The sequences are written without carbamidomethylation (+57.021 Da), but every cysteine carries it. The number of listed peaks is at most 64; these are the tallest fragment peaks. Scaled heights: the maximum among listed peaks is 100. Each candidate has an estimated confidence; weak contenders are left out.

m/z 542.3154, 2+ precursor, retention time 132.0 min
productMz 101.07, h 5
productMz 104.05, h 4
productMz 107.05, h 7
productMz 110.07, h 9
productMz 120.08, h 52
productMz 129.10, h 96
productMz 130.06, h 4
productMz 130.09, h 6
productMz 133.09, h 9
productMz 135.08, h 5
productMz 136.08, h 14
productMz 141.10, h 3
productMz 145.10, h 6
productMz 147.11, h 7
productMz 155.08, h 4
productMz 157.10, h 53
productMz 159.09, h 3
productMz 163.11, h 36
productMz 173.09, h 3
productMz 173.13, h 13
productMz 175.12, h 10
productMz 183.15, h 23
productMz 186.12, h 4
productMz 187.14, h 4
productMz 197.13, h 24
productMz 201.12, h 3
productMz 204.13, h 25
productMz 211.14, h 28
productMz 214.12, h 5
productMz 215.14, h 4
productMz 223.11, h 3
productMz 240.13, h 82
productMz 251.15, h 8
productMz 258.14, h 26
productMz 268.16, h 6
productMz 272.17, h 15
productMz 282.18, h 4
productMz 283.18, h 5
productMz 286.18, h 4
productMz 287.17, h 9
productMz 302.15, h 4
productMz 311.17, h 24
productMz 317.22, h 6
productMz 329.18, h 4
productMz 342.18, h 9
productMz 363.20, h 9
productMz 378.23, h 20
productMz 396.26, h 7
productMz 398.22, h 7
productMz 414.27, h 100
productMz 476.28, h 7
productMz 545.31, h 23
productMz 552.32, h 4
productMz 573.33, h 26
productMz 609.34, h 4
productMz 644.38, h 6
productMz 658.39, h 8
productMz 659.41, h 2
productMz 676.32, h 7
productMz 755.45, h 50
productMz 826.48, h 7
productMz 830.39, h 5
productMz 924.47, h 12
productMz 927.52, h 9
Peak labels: y1 (147.11); y2 (204.13); y3 (317.22); y4 (414.27); y5 (545.31); y6 (658.39); y7 (755.45); y7++ (378.23); y8 (826.48); y9 (927.52); b1 (157.10); b2 (258.14); b3 (329.18); y1-NH3 (130.09); y2-H2O (186.12); y4-H2O (396.26); b2-H2O (240.13); b3-H2O (311.17); a1 (129.10); int TA-CO (145.10); int TA-H2O (155.08); int TA (173.09); int PL-CO (183.15); int PL (211.14); int PLG (268.16); int APL (282.18); int PLM (342.18); int PLMPL (552.32); int PLMPLG (609.34); imm. M (104.05)
Sequences that fit:
1. (carb)-ITAPLMPLGK - near certain
PTMs: carbamylation on the N-terminus
Chemical formula: C49H86N12O13S
Theoretical neutral mass: 1082.6158 Da
Mass error: +0.4 ppm
Cleavages seen: 9 of 9
Protein match: Laminin subunit gamma-2 (LAMC2, Q13753)
Position in protein: 296-305
Neutral mass: 1082.616 Da

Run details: Organism of origin: Homo sapiens. The digest was prepared with trypsin. Fragmentation used: HCD.